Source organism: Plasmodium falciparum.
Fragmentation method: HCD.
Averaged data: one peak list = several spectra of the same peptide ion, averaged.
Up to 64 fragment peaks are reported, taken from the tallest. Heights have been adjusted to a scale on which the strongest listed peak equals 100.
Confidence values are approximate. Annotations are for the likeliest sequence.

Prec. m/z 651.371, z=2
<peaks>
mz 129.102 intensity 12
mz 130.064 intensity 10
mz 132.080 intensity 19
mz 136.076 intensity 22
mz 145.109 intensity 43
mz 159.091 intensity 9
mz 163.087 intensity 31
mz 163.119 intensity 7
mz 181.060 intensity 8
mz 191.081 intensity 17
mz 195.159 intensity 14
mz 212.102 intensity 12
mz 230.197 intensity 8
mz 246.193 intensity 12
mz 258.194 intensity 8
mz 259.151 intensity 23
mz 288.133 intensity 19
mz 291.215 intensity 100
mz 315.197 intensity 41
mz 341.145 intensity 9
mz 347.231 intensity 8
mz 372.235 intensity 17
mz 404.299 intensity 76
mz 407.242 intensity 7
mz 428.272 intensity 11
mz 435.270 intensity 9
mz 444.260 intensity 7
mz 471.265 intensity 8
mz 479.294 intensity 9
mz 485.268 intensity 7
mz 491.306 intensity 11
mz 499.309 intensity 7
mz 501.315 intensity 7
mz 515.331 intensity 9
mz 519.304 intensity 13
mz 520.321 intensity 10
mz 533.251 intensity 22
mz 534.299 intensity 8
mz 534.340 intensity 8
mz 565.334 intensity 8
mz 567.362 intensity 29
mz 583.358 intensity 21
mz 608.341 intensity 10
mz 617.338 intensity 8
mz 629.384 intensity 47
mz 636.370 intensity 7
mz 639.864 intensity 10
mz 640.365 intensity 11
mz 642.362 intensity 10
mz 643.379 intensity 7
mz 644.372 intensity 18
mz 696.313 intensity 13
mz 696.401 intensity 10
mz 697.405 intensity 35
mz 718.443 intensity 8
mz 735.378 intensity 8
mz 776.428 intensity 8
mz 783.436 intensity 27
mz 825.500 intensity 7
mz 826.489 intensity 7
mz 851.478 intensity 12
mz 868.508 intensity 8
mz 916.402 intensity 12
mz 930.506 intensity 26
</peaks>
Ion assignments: y1 +K(+144.10) (291.215), y2 +L (404.299), y3 +Y (567.362), y4 +E (696.401), y5 +S (783.436), y6 +F (930.506), b1 +(+144.10)-N (259.151), b2 +I (372.235), b3 +F (519.304), b5 +SE (735.378), a3 (491.306), parent-H2O²⁺ (642.362), imm(Y) (136.076), whole tag (145.109)
Call: (+144.10)-NIFSEYLK(+144.10)
Match confidence: high
Modified residues: an iTRAQ 4-plex tag on the N-terminus and an iTRAQ 4-plex tag on K8 | Theoretical neutral mass: 1300.7271 Da | Order not shown by the fragments: none